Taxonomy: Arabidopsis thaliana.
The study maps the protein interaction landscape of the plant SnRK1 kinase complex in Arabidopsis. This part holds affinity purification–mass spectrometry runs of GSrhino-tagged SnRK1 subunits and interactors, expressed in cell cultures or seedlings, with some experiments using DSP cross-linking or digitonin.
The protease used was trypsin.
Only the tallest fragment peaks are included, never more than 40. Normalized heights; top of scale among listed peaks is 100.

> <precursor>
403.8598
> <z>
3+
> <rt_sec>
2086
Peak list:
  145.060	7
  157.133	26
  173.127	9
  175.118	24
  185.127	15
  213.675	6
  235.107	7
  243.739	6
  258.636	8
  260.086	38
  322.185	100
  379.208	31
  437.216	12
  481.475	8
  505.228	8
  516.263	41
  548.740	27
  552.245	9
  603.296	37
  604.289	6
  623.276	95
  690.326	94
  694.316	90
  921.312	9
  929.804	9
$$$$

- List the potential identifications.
  ISGDFSSHGFR
Match confidence: 0.99
Competing matches: -

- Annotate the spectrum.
  - y2, 322.185
- y6, 690.326
- y4, 516.263
- SGD internal, 260.086
- y5, 603.296
- y3, 379.208
- y10(2+), 548.740
- y1, 175.118
- a2, 173.127
- y9(2+), 505.228
- y4(2+), 258.636
- SG internal, 145.060
- FS internal, 235.107

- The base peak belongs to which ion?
  Ion y2 is the peak at m/z 322.185: the last 2 residues (FR), charge 1+.

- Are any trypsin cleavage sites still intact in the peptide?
  Zero.